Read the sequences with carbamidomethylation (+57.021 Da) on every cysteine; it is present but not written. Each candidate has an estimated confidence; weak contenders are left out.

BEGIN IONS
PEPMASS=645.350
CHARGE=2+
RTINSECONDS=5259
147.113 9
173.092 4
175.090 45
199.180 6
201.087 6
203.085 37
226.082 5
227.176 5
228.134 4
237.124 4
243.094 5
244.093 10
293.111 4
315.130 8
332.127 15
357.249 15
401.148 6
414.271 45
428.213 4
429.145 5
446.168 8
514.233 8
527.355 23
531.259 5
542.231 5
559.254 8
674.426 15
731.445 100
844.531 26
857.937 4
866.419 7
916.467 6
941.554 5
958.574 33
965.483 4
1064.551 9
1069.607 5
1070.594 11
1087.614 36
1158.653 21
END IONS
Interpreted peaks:
* 147.113 = y1
* 173.092 = int(AE-CO)
* 175.090 = a2
* 201.087 = int(AE)
* 203.085 = b2
* 226.082 = int(EN-H2O)
* 228.134 = int(NL)
* 244.093 = int(EN)
* 315.130 = int(AEN)
* 332.127 = b3
* 357.249 = y3
* 414.271 = y4
* 428.213 = int(AENL)
* 429.145 = b4-NH3
* 446.168 = b4
* 527.355 = y5
* 531.259 = a5
* 542.231 = b5-NH3
* 559.254 = b5
* 674.426 = y6
* 731.445 = y7
* 844.531 = y8
* 941.554 = y9-NH3
* 958.574 = y9
* 1069.607 = y10-H2O
* 1070.594 = y10-NH3
* 1087.614 = y10
* 1158.653 = y11
Best candidate: MAENLGFLGPLK (99%)
Formula: C59H96N14O16S
Monoisotopic mass: 1288.6849 Da
Explained intensity: 88%
Cleavages seen: 10 of 11
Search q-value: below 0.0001
Precursor neutral mass: 1288.685 Da
Stretches of unproven order: P10-L11

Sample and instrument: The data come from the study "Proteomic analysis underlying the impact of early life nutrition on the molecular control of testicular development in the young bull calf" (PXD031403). Sample species: Bos taurus. Conditions of this sample: material: testes parenchyma. Enzyme used for proteolysis: trypsin. MS instrument: Q Exactive | fragmentation: HCD.